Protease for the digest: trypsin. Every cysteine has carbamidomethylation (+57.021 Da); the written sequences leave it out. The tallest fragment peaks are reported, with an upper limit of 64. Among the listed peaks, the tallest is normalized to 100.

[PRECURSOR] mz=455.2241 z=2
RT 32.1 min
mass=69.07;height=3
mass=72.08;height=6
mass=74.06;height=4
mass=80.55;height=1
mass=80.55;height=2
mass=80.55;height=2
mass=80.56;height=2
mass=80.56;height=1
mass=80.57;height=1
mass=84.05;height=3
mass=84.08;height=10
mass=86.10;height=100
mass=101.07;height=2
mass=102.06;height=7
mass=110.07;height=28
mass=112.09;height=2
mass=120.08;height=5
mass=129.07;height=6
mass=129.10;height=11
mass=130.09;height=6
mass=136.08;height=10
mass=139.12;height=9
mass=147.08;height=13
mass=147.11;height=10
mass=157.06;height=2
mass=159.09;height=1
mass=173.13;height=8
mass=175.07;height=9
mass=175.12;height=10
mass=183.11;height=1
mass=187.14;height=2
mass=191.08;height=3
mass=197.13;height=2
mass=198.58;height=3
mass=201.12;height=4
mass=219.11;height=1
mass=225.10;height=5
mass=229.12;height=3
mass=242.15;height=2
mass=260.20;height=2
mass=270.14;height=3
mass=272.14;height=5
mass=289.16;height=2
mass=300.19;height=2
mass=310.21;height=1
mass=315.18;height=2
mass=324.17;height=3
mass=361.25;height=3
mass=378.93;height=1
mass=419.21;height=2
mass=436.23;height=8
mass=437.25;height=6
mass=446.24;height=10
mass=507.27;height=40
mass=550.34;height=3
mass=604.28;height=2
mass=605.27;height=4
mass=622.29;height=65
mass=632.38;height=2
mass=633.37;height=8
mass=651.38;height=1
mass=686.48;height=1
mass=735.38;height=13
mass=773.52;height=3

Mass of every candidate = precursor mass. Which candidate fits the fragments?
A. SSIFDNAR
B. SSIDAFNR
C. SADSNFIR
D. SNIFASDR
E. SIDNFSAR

(B)
Looking at matched b and y ions, we get 4 for A, 7 for B, 1 for C, 1 for D and 2 for E.

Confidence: 99%
Peak assignments:
y1	175.12
y2	289.16
y3	436.23
y4	507.27
y5	622.29
y6	735.38
b2	175.07
y2-17	272.14
y3-17	419.21
y5-18	604.28
y5-17	605.27
b2-18	157.06
b3-18	270.14
a2	147.08
internal-SI-28	173.13
internal-SI-18	183.11
internal-SI	201.12
internal-AF	219.11
internal-ID	229.12
imm. L/I	86.10
imm. R-17	112.09
imm. F	120.08
Likely interfering peptide: HSVIITIK/2 at m/z 455.79, with y1 147.11, b2 225.10, y2 260.20, b3 324.17, y3 361.25, b4 437.25, b5 550.34, b6 651.38, y6 686.48, y7 773.52